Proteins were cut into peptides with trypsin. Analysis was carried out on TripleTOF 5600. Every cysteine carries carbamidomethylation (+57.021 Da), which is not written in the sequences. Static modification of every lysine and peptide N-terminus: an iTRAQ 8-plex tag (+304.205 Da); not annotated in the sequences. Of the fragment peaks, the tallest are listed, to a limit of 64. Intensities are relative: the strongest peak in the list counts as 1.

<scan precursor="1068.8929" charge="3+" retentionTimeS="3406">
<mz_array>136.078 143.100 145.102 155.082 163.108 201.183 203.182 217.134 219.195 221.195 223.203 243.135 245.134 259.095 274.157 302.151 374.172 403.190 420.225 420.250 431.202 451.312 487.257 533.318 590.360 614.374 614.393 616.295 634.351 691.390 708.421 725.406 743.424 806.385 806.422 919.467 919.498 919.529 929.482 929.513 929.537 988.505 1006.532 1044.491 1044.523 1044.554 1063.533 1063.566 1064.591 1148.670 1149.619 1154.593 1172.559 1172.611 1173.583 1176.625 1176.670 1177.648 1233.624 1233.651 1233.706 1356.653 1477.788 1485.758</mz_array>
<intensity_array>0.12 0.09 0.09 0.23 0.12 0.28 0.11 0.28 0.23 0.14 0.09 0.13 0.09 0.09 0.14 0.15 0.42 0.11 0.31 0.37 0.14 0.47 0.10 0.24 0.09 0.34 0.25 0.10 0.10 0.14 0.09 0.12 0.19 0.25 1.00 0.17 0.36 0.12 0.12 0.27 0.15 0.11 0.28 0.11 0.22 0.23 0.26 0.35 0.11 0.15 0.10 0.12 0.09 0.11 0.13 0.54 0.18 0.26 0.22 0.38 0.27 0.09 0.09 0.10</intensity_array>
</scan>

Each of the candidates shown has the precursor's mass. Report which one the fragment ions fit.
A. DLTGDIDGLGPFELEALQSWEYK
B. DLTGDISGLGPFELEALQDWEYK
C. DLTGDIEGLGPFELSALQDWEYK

B. Number of matched b and y ions: 8 for A, 16 for B and 10 for C.

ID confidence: probable, 95%
Annotation: 451.312 -> y1, 614.374 -> y2, 743.424 -> y3, 929.513 -> y4, 1044.523 -> y5, 1172.611 -> y6, 1485.758 -> y9, 533.318 -> b2, 691.390 -> b4, 806.422 -> b5, 919.498 -> b6, 1006.532 -> b7, 1063.566 -> b8, 1176.625 -> b9, 1233.651 -> b10, 1477.788 -> b12, 725.406 -> y3-H2O, 1154.593 -> y6-H2O, 929.482 -> y12-NH3++, 155.082 -> int(GP), 243.135 -> int(EL), 302.151 -> int(GPF), 374.172 -> int(PFE), 616.295 -> int(PFELE), 136.078 -> Imm-Y